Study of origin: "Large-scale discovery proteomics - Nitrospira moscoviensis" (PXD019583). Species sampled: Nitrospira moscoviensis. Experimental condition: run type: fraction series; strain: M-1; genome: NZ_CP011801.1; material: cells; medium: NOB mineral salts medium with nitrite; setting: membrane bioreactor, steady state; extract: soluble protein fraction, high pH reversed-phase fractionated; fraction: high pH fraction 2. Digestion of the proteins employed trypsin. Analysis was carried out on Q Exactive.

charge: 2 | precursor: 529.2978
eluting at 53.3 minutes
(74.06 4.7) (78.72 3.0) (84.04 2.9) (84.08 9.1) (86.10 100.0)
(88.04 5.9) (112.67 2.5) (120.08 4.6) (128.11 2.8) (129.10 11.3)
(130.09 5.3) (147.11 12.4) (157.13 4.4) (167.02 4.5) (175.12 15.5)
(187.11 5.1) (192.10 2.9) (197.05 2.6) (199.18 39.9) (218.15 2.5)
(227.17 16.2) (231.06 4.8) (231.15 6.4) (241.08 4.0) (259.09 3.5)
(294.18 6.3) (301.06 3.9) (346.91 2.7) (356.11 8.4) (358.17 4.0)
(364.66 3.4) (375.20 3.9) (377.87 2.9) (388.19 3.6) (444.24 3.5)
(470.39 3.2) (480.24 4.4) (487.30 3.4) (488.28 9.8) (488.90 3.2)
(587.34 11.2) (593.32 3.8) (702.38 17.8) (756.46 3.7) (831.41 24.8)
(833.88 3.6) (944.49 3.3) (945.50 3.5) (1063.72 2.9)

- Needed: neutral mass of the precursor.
  Evaluating 2 × (m/z − 1.00728) gives 1056.581 Da.

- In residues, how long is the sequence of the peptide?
  A total of 9 residues.

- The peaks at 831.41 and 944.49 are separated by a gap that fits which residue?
  A gap of 113.08 fits leucine or isoleucine (L/I), residue mass 113.08.

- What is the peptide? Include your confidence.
  LLEDVIAER
Certainty: near certain, 99%

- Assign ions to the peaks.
  y1 175.12, y3 375.20, y4 488.28, y5 587.34, y5++ 294.18, y6 702.38, y7 831.41, y8 944.49, b2 227.17, y3-NH3 358.17, a2 199.18, imm E-H2O 84.04, imm L/I 86.10, imm D 88.04, y8 isotope 945.50